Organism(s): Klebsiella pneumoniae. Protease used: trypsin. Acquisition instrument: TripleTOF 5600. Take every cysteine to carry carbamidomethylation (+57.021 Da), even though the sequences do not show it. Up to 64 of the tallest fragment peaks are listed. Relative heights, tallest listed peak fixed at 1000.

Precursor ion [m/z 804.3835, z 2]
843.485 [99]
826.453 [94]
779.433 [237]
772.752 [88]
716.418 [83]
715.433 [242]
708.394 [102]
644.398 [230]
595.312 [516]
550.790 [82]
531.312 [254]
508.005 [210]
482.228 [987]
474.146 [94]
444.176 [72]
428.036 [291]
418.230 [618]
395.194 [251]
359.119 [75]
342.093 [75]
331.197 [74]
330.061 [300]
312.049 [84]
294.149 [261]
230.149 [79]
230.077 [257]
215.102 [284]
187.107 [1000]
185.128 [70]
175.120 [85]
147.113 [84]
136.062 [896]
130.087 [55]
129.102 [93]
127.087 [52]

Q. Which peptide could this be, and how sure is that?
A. DVNDEQQALISTM(ox)K, 0.99

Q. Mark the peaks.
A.
147.113,y(1)
294.149,y(2)
395.194,y(3)
482.228,y(4)
595.312,y(5)
708.394,y(6)
779.433,y(7)
215.102,b(2)
444.176,b(4)
129.102,y(1)-H2O
130.087,y(1)-NH3
230.149,y(2)-CH4SO
331.197,y(3)-CH4SO
418.230,y(4)-CH4SO
531.312,y(5)-CH4SO
644.398,y(6)-CH4SO
715.433,y(7)-CH4SO
187.107,a(2)
185.128,internal AL
230.077,internal ND
359.119,internal NDE

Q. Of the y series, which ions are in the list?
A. y1, y2, y3, y4, y5, y6 and y7.

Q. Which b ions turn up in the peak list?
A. b2 and b4.

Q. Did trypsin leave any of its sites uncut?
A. No, none.